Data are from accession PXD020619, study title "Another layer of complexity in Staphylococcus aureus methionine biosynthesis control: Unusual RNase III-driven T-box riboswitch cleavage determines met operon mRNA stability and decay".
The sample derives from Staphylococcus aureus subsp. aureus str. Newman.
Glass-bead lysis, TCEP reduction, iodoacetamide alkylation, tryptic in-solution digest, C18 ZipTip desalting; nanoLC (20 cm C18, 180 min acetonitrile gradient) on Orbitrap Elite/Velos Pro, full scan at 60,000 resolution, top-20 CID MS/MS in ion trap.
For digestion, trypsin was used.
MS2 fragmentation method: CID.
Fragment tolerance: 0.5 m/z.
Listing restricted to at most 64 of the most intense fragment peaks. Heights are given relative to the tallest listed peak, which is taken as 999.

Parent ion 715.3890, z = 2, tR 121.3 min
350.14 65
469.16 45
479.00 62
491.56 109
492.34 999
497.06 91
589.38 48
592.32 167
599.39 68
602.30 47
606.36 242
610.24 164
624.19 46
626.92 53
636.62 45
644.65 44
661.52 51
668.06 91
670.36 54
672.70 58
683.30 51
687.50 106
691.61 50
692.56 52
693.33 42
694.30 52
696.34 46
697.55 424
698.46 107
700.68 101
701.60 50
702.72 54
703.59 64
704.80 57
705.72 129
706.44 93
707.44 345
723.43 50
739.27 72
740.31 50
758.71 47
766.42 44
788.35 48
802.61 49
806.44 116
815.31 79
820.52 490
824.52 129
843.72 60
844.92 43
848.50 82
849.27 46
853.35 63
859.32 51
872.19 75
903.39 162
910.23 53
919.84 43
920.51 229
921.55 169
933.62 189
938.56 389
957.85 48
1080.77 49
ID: SFDFILTNPPIR(+10.01) (prob. 99%)
PTMs: a heavy SILAC label on R12
Calculated monoisotopic mass: 1428.7641 Da
Mass error: -0.4 ppm
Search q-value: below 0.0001
Species: Staphylococcus aureus
Order not fixed by the main ion series: S1-D3, P9-R12
Annotation: 350.14 is b3+, 469.16 is a4+, 492.34 is y4+, 592.32 is b5-H2O+, 606.36 is y5+, 610.24 is b5+, 706.44 is precursor-H2O++, 707.44 is y6+, 723.43 is b6+, 806.44 is b7-H2O+, 820.52 is y7+, 824.52 is b7+, 920.51 is b8-H2O+, 921.55 is b8-H2O+ iso1, 933.62 is y8+, 938.56 is b8+, 1080.77 is y9+